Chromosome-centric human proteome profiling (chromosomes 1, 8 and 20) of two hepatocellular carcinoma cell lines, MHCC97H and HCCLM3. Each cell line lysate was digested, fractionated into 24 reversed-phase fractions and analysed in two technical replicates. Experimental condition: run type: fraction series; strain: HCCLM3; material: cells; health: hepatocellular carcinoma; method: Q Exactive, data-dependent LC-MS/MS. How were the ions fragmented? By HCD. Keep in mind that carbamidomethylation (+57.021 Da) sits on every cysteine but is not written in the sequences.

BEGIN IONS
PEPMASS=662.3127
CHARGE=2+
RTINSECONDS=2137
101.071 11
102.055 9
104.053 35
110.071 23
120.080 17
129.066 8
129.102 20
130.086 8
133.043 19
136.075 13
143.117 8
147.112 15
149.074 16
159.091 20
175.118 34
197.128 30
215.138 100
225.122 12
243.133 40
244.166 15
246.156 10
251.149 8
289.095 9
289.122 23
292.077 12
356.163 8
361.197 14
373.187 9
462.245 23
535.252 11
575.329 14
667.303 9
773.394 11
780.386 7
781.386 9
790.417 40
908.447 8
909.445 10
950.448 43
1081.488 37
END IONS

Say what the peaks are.
101.071 (imm(Q)), 102.055 (a1+), 104.053 (imm(M)), 133.043 (imm(C(cam))), 159.091 (imm(W)), 175.118 (y1+), 215.138 (a2+), 225.122 (b2-H2O+), 243.133 (b2+), 289.095 (int. CQ), 292.077 (int. MC), 356.163 (b3-H2O+), 361.197 (y2+), 462.245 (y3+), 575.329 (y4+), 773.394 (y6-NH3+), 790.417 (y6+), 950.448 (y7+), 1081.488 (y8+)

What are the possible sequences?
{"EIMCQSLTWR": "confident"}

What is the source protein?
SEC14-like protein 1 (SEC14L1, Q92503), residues 296 to 305.

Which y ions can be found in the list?
y1, y2, y3, y4, y6, y7 and y8.

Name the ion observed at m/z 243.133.
mz=243.133; ion=b2+; description=the first 2 residues (EI), charge 1+